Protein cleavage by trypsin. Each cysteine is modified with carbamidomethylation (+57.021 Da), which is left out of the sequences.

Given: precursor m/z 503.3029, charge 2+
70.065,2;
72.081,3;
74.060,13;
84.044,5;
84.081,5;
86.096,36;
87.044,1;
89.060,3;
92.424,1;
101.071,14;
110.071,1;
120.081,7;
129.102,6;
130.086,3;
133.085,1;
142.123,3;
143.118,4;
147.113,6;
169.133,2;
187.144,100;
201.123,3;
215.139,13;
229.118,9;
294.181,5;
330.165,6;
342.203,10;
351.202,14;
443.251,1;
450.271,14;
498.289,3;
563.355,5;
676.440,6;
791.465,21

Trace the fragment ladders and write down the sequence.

The 2+ precursor ion, m/z 503.3029, has neutral mass 1004.591 Da.

Beginning at water plus a proton (19.018), read the y ions from the C-terminus:
y1 147.113: +128.095 = K
y2 294.181: +147.068 = F
y3 351.202: +57.021 = G
y4 450.271: +99.069 = V
y5 563.355: +113.084 = L/I
y6 676.440: +113.085 = L/I
y7 791.465: +115.025 = D
What remains between the final y ion and the whole peptide (MH+)? 214.13 = possibly L/I + T (order not shown)

b series (read from the N-terminus; start 1.007, a proton):
b2 215.139: +214.132 = possibly L/I + T (order not shown)
b3 330.165: +115.026 = D
b4 443.251: +113.086 = L/I

So far the sequence reads {214.132}DLLVGFK, with masses in place of the unread parts. Mass does not tell L from I, so L stands for either.

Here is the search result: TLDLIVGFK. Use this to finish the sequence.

- TL: calculated 214.132, observed 214.132
Total: 1004.591 Da calculated, 1004.591 Da from the precursor.

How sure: 0.99
Peak identities: 187.144: a(2), 86.096: immonium L/I, 791.465: y(7), 450.271: y(4), 351.202: y(3), 74.060: a(1), 215.139: b(2), 342.203: int. LDL, 229.118: int. LD, 120.081: immonium F, 330.165: b(3), 129.102: y(1)-18, 147.113: y(1), 676.440: y(6), 84.081: immonium K-17, 563.355: y(5), 294.181: y(2), 72.081: immonium V, 201.123: int. LD-28, 130.086: y(1)-17, 443.251: b(4)